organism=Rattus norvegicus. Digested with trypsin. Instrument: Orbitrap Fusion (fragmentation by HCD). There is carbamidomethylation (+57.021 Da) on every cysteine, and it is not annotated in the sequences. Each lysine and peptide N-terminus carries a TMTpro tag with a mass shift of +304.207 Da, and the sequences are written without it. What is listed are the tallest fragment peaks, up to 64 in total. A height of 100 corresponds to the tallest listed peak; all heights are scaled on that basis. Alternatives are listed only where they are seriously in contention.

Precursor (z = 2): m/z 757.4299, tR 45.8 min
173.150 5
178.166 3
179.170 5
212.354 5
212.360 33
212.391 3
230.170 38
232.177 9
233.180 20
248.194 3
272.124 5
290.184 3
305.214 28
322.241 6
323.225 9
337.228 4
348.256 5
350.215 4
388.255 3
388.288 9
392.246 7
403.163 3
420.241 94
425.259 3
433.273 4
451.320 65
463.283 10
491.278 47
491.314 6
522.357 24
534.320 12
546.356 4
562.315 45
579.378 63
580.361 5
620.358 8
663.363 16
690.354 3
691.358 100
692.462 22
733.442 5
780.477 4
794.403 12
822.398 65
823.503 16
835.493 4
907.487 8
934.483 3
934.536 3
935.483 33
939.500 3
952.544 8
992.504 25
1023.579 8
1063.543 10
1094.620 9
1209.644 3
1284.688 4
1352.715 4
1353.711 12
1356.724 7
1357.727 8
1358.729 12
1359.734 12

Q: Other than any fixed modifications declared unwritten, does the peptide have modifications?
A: No modification to report.

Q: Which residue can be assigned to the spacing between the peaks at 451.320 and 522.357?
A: Gap: 71.037 | Match: alanine (A) | Residue mass: 71.037

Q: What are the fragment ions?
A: y1 +K 451.32, y2 +A 522.36, y3 +G 579.38, y4 +L 692.46, y5 +M 823.50, y6 +E 952.54, y7 +A 1023.58, y8 +A 1094.62, b1 +D 420.24, b2 +A 491.28, b3 +A 562.32, b4 +E 691.36, b5 +M 822.40, b6 +L 935.48, b7 +G 992.50, b8 +A 1063.54, y6-H2O 934.54, a1 392.25, a2 463.28, a3 534.32, a4 663.36, a5 794.40, a6 907.49, internal-AAE 272.12, internal-AAEM 403.16, intact tag 305.21

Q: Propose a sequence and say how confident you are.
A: DAAEMLGAK
Reliability: firm, 99%

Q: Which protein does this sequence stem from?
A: Kinesin-like protein (Kif3b, A0ABK0LAF7), residues 458 to 466.

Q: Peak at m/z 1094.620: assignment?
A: m/z 1094.620 is y8: the last 8 residues (AAEMLGAK), charge 1+.

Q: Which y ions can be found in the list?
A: y1, y2, y3, y4, y5, y6, y7 and y8.

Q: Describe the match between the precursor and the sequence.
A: Theoretical m/z = 757.4306, thus error = -1.0 ppm.